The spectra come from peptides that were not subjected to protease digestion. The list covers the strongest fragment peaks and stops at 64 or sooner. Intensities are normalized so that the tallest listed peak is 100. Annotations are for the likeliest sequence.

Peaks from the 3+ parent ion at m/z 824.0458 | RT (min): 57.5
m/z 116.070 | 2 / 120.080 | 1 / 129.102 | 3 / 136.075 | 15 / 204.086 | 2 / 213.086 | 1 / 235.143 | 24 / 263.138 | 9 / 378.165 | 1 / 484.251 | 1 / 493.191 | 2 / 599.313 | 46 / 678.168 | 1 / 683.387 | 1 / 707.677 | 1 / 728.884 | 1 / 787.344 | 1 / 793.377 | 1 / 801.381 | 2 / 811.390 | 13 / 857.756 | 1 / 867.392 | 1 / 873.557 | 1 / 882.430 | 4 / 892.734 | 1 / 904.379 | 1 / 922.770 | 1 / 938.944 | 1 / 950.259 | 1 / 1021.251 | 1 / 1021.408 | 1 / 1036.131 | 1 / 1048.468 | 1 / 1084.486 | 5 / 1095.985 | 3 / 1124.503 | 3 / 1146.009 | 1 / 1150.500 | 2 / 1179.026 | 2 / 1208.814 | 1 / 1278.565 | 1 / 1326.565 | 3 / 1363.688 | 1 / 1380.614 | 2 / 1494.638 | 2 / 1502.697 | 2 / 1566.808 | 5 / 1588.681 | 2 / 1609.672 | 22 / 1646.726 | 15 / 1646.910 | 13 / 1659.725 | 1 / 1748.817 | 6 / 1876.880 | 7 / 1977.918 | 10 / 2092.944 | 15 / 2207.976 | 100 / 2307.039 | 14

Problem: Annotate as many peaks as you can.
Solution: y1 +P at 116.070, y5 at 599.313, y7 +PD at 811.390, y8 +A at 882.430, y10 +SD at 1084.486, y13 +RFD at 1502.697, y14++ +V at 801.381, y15 +F at 1748.817, y16 +Q at 1876.880, y16++ at 938.944, y17 +T at 1977.918, y18 +D at 2092.944, y19 +D at 2207.976, y20 +V at 2307.039, b2 +YV at 263.138, b3 +D at 378.165, b4 +D at 493.191, b13 at 1588.681, b14 +A at 1659.725, y4-H2O at 484.251, y7-H2O at 793.377, y19-NH3++ at 1095.985, a2 at 235.143, int PD at 213.086, immonium F at 120.080, immonium Y at 136.075

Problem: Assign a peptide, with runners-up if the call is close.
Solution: YVDDTQFVRFDSDAPDPRTEP
Est. probability: 99%

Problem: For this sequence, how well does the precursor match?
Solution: Theoretical m/z = 824.0434, thus error = +2.9 ppm.

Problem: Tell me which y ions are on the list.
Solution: y1, y5, y7, y8, y10, y13, y14, y15, y16, y17, y18, y19 and y20.

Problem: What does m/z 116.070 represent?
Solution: m/z 116.070 is due to y1, that is, the last residue (P), charge 1+.